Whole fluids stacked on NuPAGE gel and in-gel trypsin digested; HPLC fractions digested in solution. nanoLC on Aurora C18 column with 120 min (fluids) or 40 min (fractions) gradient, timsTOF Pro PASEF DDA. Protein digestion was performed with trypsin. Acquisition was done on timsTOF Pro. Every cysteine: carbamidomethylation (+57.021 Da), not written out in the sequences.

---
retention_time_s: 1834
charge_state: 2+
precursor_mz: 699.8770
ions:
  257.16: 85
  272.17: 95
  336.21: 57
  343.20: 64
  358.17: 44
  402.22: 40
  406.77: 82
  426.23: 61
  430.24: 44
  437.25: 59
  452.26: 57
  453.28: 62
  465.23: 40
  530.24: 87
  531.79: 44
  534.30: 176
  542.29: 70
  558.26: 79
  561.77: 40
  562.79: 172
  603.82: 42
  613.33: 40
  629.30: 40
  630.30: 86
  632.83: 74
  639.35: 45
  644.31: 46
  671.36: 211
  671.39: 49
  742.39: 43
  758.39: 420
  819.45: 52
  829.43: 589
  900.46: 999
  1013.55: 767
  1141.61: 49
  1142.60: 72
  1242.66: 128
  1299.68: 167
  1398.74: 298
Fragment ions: 272.17 = y2, 534.30 = y4, 671.36 = y5, 758.39 = y6, 829.43 = y7, 900.46 = y8, 1013.55 = y9, 1141.61 = y10, 1242.66 = y11, 1299.68 = y12, 562.79 = y10-NH3 2+, 603.82 = b12-H2O 2+, 1398.74 = prec, 343.20 = internal TQL
Possible sequences:
#1 VGTQLAASHYVPR: 0.99
Formula: C62H99N19O18 | Intensity explained: 74% | Bond coverage: 10 of 12